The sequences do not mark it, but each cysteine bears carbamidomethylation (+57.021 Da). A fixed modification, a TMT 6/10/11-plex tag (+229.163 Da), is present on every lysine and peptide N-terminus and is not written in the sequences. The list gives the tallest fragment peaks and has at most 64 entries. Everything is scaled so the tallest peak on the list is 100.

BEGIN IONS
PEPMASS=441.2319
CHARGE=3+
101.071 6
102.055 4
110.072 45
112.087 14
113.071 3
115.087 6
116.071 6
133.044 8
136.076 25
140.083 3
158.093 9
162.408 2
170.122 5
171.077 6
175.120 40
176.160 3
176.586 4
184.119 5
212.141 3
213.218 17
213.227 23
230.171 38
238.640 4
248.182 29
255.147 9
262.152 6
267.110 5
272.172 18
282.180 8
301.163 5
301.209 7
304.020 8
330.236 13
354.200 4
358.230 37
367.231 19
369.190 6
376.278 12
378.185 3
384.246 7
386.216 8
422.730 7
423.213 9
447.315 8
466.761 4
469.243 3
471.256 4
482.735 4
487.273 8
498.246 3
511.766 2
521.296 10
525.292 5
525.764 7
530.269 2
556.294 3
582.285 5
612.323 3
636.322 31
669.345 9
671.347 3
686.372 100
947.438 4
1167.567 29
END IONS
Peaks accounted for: 686.372 [y6], 175.120 [y1], 230.171 [intact tag], 358.230 [b1], 636.322 [b3], 136.076 [imm. Y], 272.172 [y2], 112.087 [imm. R-17], 330.236 [a1], 521.296 [b2], 158.093 [y1-17], 669.345 [y6-17], 255.147 [y2-17], 386.216 [y3], 525.764 [b7^2], 101.071 [imm. Q], 369.190 [y3-17], 301.163 [internal GSR], 525.292 [y4-17], 482.735 [y8^2], 947.438 [y8-17], 612.323 [y5-17]
Call: QYDGSRNPR
Conf.: 99%
Modifications: only the fixed ones
Formula: C52[13C]4H89N18[15N]O18
Explained intensity: 54%
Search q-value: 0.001
From protein: Membrane-associated progesterone receptor component 2 (PGRMC2, O15173)
Protein positions: 110-118
Precursor neutral mass: 1320.674 Da
Order taken from the database: G4-R6

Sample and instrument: Sample species: Homo sapiens. The sample: material: esophageal biopsy; multiplexed: Barrett's esophagus, paired adjacent normal and non-Barrett's control biopsies. Digestion was done with trypsin. Instrument of acquisition: Q Exactive HF-X. Multiply charged fragments may be listed at their singly charged m/z, since the data were charge-deconvoluted.